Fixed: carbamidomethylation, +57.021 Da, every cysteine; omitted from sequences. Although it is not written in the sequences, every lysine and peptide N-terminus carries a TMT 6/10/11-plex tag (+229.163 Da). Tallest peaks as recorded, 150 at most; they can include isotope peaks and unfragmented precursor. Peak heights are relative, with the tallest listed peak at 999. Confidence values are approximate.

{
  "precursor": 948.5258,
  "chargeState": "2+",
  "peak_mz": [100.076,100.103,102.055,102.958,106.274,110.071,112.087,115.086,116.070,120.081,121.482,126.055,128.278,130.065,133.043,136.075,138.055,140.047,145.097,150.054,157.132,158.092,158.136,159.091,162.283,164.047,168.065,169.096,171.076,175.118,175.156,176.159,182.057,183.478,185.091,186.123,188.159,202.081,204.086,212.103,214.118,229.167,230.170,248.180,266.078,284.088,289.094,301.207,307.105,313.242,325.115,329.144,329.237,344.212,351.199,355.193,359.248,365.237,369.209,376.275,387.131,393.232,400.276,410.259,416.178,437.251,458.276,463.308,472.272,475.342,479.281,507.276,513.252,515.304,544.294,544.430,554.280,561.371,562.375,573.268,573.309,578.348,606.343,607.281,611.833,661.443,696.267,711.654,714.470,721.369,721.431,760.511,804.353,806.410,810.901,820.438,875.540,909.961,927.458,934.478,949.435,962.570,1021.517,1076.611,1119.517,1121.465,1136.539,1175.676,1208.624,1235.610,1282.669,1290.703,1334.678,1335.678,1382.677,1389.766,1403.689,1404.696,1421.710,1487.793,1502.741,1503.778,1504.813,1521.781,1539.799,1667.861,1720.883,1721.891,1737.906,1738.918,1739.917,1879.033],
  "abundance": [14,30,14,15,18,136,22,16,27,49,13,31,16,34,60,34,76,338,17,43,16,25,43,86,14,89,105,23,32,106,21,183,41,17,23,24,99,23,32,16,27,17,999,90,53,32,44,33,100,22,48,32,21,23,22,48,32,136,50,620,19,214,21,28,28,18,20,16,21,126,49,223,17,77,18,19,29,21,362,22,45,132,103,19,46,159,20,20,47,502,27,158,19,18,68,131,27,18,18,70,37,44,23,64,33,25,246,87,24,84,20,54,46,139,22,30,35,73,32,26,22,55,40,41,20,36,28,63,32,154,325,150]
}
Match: YNVDVNSDVVSVK
P(correct): 99%
Precursor mass error: -1.9 ppm; Bond coverage: 12 of 12; Measured neutral mass: 1895.037 Da
Annotation:
136.075  Y immonium
186.123  int(NV-CO)
202.081  int(NS)
214.118  int(NV)
230.170  cleaved tag
329.144  int(NVD)
359.248  y1-NH3+
365.237  a1+
376.275  y1+
393.232  b1+
416.178  int(DVNS)
475.342  y2+
479.281  a2+
507.276  b2+
562.375  y3+
578.348  a3+
606.343  b3+
661.443  y4+
721.369  b4+
760.511  y5+
820.438  b5+
875.540  y6+
934.478  b6+
962.570  y7+
1021.517  b7+
1076.611  y8+
1119.517  b8-NH3+
1136.539  b8+
1175.676  y9+
1235.610  b9+
1290.703  y10+
1334.678  b10+
1389.766  y11+
1403.689  b11-H2O+
1421.710  b11+

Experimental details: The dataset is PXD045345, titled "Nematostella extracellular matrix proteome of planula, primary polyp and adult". Sample source (organism): Nematostella vectensis. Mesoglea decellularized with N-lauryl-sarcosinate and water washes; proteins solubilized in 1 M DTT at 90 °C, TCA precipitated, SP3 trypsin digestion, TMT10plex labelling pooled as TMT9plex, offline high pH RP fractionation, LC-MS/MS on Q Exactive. Sample conditions: material: decellularized mesoglea (extracellular matrix). Protein cleavage by trypsin. Instrument for these spectra: Q Exactive.